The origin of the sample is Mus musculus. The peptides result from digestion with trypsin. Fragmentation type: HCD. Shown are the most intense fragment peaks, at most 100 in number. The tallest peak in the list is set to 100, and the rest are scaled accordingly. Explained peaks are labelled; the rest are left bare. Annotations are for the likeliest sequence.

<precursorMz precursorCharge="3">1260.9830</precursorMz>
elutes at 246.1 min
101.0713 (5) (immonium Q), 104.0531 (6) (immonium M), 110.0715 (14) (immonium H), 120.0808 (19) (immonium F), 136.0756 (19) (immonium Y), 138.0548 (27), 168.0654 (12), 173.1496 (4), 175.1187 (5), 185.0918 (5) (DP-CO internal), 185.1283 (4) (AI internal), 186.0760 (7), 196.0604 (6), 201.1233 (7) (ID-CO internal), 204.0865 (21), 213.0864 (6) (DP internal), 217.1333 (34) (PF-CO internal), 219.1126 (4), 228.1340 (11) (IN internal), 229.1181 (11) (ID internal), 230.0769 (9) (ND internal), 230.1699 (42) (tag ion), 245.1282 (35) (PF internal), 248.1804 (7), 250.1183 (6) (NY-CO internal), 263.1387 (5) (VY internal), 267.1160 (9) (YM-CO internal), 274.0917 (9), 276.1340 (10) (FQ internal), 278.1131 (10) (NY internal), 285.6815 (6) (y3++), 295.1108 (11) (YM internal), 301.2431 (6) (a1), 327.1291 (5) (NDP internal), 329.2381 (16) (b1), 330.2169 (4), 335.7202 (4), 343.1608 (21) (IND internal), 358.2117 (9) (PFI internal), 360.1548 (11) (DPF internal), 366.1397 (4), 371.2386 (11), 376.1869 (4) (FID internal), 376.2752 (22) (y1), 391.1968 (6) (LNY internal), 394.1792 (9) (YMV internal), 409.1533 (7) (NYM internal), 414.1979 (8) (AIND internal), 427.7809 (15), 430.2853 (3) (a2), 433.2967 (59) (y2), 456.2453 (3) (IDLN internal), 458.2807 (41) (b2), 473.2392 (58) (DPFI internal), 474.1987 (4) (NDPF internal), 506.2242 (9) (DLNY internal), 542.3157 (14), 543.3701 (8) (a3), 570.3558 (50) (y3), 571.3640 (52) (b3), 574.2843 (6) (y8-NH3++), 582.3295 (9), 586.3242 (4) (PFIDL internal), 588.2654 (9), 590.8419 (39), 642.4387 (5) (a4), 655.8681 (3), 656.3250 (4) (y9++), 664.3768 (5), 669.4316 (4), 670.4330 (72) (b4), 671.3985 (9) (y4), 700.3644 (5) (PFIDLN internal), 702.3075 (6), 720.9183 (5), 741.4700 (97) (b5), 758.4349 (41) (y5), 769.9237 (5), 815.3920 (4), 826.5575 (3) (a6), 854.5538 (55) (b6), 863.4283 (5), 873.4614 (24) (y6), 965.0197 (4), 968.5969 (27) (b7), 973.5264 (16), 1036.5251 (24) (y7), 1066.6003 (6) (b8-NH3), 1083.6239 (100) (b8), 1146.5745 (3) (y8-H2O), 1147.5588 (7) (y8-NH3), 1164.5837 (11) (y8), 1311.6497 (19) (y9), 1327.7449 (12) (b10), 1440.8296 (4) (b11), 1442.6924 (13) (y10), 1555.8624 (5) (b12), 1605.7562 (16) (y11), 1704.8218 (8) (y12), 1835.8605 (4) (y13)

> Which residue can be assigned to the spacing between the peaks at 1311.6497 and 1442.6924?
Between the peaks lies a gap of 131.0427, matching methionine (M), for which the residue mass is 131.0405.

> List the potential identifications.
  (+229.16)-VEIVAINDPFIDLNYMVYMFQYDSTHGK(+229.16)	99%

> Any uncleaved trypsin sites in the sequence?
No missed sites.

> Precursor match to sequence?
Computed m/z 1260.9734, giving +7.6 ppm error.

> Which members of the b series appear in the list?
b1, b2, b3, b4, b5, b6, b7, b8, b10, b11 and b12.

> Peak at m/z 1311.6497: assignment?
The peak at m/z 1311.6497 comes from y9, that is, the last 9 residues (FQYDSTHGK), charge 1+.